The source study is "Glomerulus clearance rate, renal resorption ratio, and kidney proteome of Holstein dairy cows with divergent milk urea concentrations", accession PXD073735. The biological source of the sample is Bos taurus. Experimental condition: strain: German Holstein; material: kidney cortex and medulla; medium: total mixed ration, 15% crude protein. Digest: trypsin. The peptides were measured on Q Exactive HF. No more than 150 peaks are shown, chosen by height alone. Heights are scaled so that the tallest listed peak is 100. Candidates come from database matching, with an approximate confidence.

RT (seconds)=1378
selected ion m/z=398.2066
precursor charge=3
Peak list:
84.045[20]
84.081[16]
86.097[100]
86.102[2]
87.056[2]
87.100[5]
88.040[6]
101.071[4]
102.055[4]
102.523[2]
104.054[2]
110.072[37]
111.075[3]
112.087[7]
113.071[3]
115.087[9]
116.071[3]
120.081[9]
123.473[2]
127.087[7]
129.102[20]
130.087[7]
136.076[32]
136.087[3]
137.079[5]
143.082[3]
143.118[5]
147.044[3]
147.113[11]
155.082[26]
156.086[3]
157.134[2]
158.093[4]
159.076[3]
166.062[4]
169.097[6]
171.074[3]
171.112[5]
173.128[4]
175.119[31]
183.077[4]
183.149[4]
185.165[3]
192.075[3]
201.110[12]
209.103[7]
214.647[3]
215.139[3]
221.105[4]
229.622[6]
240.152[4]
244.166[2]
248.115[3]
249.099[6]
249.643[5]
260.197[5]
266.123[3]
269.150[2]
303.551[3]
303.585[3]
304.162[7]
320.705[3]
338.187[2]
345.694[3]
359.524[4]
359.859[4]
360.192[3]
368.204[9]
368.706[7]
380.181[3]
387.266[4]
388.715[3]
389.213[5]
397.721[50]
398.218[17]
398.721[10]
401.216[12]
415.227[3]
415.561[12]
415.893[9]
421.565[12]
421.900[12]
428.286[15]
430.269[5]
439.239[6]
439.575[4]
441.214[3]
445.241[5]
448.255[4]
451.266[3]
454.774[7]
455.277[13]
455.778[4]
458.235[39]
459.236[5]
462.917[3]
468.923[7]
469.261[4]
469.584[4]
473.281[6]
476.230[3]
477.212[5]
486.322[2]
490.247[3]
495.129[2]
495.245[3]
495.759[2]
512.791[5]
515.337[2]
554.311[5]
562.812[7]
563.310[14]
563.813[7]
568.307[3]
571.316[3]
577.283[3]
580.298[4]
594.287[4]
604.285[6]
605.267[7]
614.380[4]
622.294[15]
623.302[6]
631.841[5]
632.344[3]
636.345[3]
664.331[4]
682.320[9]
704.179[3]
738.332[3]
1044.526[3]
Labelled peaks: 175.12 = y1 +R, 304.16 = y2 +E, 401.22 = y3 +P, 201.11 = y3^2+, 458.24 = y4 +G, 229.62 = y4^2+, 571.32 = y5 +L, 266.12 = b2 +QH, 622.29 = b6, 158.09 = y1-17, 441.21 = y4-17, 221.11 = y4-17^2+, 248.12 = b2-18, 249.10 = b2-17, 476.23 = b4-18, 477.21 = b4-17, 604.29 = b6-18, 605.27 = b6-17, 101.07 = a1, 84.05 = immonium E-18, 86.10 = immonium L/I, 88.04 = immonium D, 102.06 = immonium E, 110.07 = immonium H, 112.09 = immonium R-17, 87.10 = immonium L/I isotope, 111.08 = immonium H isotope, 459.24 = y4 isotope, 623.30 = b6 isotope
Proposed sequence: QHIDAGLGPER (very high, 99%)
PTMs: none | Chemical formula: C50H81N17O17 | Monoisotopic mass: 1191.5996 Da | Cleavages seen: 6 of 10 | Protein match: Protein prune homolog 2 (PRUNE2, A0AAA9TXJ2) | Organism: Bos taurus | Precursor neutral mass: 1191.598 Da | Order not shown by the fragments: Q1-H2, I3-G6